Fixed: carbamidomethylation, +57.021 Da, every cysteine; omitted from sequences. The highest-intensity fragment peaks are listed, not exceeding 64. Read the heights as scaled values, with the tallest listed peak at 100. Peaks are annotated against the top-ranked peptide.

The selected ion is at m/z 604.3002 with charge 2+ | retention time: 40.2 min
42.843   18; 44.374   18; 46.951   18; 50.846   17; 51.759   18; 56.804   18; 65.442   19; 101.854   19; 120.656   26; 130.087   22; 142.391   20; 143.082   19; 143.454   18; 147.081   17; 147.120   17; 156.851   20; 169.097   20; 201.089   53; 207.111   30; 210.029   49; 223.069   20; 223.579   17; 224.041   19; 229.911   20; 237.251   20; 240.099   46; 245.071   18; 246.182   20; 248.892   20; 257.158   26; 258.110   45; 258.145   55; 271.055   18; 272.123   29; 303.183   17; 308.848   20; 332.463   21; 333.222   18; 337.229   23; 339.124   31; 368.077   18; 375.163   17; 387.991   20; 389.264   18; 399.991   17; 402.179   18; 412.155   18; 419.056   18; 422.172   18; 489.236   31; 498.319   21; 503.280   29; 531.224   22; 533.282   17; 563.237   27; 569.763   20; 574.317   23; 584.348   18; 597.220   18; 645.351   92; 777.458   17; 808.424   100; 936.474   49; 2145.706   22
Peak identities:
mz,ion
503.280,y4+
574.317,y5+
645.351,y6+
808.424,y7+
936.474,y8+
143.082,b2+
272.123,b3+
563.237,b5+
130.087,y1-NH3+
257.158,y2-H2O+
258.145,y2-NH3+
Match: AAEQYAADLQK, very high
PTMs: none; Elemental formula: C52H82N14O19; Monoisotopic mass: 1206.5881 Da; Share of listed intensity explained: 29%; Backbone bonds with an ion: 6 of 10; Species: Chlamydomonas reinhardtii; Observed mass: 1206.586 Da; Residues whose order the peaks leave open: D8-K11

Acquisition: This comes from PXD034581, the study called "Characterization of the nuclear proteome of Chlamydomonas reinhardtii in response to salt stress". The sample was sourced from Chlamydomonas reinhardtii. Sample conditions: strain: CC-503 cw92 mt+; material: cells; extract: nuclear proteins; medium: TAP medium; time: 24 h. The digesting enzyme was trypsin. Data were collected on maXis.